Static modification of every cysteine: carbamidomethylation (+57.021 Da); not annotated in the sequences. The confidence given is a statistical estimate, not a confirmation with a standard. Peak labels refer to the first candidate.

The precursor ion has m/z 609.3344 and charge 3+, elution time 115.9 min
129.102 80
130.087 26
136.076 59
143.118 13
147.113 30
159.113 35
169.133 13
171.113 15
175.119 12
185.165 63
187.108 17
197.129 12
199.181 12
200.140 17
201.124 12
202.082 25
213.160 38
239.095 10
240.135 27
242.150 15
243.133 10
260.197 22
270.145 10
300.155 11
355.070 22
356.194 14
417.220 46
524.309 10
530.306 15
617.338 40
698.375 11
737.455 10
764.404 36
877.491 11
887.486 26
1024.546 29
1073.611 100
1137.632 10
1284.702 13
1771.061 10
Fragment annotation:
y1-H2O: 129.10
y1-NH3: 130.09
imm Y: 136.08
y1: 147.11
a2: 159.11
b2: 187.11
y2: 260.20
internal NLQ: 356.19
y4: 524.31
y11-NH3 2+: 698.38
y7: 887.49
y8: 1024.55
y9: 1137.63
y10: 1284.70
Top candidate: VSNLQFLHSYLTYIK - very high
Modifications: none
Molecular formula: C87H132N20O23
Theoretical neutral mass: 1824.9774 Da
Mass error: +2.2 ppm
Matched intensity: 39%
Taxon: Dicentrarchus labrax
Order not shown by the fragments: V1-S2, N3-Q5, S9-L11, T12-Y13
Probable second peptide in the scan: VLIGLEKPVLFSLGQGR, charge 3, m/z 609.37; its peaks: y1 175.12, b2 213.16, y4 417.22, y5 530.31, y6 617.34, y7 764.40, y8 877.49, y10 1073.61

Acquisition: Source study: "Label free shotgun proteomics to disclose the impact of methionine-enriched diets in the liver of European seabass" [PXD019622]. Organism: Dicentrarchus labrax. Experimental condition: material: liver; time: 85 days of feeding. Protein digestion was performed with trypsin. Mass spectrometer used: Q Exactive.